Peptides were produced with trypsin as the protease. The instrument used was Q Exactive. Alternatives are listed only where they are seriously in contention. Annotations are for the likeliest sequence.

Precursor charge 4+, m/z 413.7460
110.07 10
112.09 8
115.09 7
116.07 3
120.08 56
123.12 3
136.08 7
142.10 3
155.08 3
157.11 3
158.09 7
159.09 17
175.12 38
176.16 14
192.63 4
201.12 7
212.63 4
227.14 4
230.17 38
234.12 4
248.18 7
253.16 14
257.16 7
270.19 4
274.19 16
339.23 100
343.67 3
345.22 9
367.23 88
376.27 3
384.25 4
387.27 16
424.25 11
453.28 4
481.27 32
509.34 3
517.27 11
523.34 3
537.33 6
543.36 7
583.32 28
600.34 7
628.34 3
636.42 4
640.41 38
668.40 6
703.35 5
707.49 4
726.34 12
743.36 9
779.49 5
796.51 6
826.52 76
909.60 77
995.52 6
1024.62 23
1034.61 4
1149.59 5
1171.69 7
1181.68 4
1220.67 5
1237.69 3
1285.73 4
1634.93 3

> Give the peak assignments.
{"y(1) +R": 175.12, "y(2) +V": 274.19, "y(3) +I": 387.27, "y(5) +GV": 543.36, "y(6) +P": 640.41, "y(7) +R": 796.51, "y(8) +L": 909.60, "y(9) +D": 1024.62, "y(10) +F": 1171.69, "y(11) +N": 1285.73, "b(1) +(+229.16)-H": 367.23, "b(2) +N": 481.27, "b(3) +F": 628.34, "b(4) +D": 743.36, "y(1)-H2O": 157.11, "y(1)-NH3": 158.09, "y(2)-NH3": 257.16, "y(7)-NH3": 779.49, "b(4)-NH3": 726.34, "b(6)-NH3": 995.52, "b(8)-NH3": 1149.59, "a(1)": 339.23, "a(2)": 453.28, "a(3)": 600.34, "PG internal": 155.08, "LR internal": 270.19, "immonium H": 110.07, "immonium R-NH3": 112.09, "immonium F": 120.08, "intact tag": 230.17}

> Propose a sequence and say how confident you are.
(+229.16)-HNFDLRPGVIVR [near certain, 99%]

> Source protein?
S-adenosylmethionine synthase (NEMVEDRAFT_v1g233095, A7SEP6), residues 344 to 355.